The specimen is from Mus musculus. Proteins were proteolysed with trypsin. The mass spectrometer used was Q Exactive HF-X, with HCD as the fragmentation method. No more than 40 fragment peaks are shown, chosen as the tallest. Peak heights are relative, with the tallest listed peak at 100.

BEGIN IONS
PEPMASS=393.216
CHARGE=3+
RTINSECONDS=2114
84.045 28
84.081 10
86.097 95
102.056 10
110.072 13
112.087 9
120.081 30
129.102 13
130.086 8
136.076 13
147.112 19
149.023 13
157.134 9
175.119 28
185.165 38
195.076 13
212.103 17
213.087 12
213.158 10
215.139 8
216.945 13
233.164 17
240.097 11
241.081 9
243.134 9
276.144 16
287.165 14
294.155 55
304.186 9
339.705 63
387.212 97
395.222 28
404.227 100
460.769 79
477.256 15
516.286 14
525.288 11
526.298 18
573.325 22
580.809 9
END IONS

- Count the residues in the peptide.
  Number of residues: 9.

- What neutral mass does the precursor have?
  A neutral mass of 1176.626 Da follows from (m/z − 1.00728) × 3.

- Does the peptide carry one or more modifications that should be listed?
  None to report.

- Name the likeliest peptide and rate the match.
  QEIEALYRR
Chance of being right: 0.99

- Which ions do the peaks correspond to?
  175.119 y(1), 304.186 y(4)(2+), 339.705 y(5)(2+), 404.227 y(6)(2+), 460.769 y(7)(2+), 525.288 y(8)(2+), 477.256 y(3)-NH3, 395.222 y(6)-H2O(2+), 516.286 y(8)-H2O(2+), 240.097 b(2)-H2O, 241.081 b(2)-NH3, 387.212 precursor-H2O(3+), 215.139 int. EI-CO, 243.134 int. EI, 84.045 imm E-H2O, 86.097 imm L/I, 102.056 imm E, 112.087 imm R-NH3, 136.076 imm Y

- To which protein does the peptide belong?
  Serine/threonine-protein kinase WNK2 (Wnk2, Q3UH66), residues 1862 to 1870.

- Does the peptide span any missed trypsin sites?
  missed=1; after R8.

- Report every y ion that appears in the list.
  y1, y4, y5, y6, y7 and y8.